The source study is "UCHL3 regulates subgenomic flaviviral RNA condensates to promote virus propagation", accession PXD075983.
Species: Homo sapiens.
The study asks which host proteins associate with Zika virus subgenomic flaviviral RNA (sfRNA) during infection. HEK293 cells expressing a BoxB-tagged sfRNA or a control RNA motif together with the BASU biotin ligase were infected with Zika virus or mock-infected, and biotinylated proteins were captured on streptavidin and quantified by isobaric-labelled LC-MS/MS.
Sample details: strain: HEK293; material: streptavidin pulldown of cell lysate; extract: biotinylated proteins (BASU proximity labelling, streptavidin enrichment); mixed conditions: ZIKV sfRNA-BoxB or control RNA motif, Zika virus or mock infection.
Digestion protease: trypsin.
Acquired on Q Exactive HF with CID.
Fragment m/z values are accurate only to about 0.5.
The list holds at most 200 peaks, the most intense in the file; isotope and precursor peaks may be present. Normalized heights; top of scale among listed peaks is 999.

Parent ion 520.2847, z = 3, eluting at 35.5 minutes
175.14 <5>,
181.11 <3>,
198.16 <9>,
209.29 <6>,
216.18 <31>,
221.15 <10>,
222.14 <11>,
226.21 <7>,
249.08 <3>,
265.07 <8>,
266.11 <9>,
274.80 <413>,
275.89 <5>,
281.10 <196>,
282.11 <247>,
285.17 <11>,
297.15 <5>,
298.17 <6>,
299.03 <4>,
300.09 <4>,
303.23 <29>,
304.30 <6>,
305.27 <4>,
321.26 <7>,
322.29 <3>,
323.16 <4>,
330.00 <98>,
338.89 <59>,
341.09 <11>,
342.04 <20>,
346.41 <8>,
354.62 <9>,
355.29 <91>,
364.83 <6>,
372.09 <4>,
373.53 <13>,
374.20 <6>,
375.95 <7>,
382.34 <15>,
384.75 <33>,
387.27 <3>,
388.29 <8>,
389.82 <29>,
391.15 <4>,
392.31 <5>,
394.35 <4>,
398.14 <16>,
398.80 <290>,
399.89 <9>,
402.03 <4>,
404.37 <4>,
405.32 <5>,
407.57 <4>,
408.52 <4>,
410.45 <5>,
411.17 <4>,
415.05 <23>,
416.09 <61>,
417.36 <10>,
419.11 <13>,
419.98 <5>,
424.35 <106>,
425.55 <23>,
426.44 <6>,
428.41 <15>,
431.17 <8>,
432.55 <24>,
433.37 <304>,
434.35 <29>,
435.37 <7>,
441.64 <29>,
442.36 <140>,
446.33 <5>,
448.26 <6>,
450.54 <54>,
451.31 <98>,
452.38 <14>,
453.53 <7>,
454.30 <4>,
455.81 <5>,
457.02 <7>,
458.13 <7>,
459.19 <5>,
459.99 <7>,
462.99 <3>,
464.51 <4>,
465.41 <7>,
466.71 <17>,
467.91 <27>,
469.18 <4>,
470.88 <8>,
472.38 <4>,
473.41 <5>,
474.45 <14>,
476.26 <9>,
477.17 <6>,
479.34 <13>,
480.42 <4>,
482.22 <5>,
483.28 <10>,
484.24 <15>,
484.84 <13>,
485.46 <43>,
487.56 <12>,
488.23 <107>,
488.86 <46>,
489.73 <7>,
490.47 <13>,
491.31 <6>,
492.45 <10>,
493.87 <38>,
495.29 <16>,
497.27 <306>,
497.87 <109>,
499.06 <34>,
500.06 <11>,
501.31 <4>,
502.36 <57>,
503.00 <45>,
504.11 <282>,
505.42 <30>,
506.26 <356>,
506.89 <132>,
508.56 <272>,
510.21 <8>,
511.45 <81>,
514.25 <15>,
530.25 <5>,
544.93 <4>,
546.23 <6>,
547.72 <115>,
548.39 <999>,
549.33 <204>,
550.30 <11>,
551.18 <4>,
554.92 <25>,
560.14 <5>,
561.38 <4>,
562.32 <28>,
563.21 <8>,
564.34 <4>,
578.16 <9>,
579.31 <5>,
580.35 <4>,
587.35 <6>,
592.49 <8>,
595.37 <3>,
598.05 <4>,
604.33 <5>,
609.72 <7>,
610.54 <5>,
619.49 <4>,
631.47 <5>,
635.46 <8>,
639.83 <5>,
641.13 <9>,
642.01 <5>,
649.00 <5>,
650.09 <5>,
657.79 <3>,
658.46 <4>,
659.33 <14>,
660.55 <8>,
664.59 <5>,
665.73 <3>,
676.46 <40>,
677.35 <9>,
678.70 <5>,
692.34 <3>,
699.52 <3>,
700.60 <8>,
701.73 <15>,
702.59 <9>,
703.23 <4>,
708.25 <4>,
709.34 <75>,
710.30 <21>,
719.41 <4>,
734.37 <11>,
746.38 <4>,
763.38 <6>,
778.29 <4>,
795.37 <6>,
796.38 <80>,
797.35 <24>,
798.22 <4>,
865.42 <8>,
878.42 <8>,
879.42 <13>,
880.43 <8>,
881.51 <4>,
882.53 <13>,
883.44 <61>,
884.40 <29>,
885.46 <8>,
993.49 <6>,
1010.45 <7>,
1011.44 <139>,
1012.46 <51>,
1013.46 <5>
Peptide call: [TMTpro]-EQM[Oxidation]SSQPK[TMTpro]
Reliability: very strong
Alternatives: n/a
Modified residues: a TMTpro tag on the N-terminus, oxidation on M3 and a TMTpro tag on K8; Monoisotopic mass: 1557.8318 Da; Error: +0.3 ppm; Matched intensity: 53%; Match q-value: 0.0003; Species: Homo sapiens; Residues whose order the peaks leave open: E1-Q2
Peaks accounted for: 274.80 (y2 2+), 338.89 (y3 2+), 355.29 (b3 2+), 389.82 (b4-H2O 2+), 398.80 (b4 2+), 433.37 (b5-H2O 2+ or y1-H2O), 442.36 (b5 2+), 451.31 (y1), 452.38 (y1 13C), 497.27 (b6-H2O 2+), 506.26 (b6 2+), 548.39 (y2), 549.33 (y2 13C), 562.32 (b2), 563.21 (b2 13C), 676.46 (y3), 677.35 (y3 13C), 709.34 (b3), 710.30 (b3 13C), 796.38 (b4), 797.35 (b4 13C), 883.44 (b5), 884.40 (b5 13C), 1011.44 (b6), 1012.46 (b6 13C)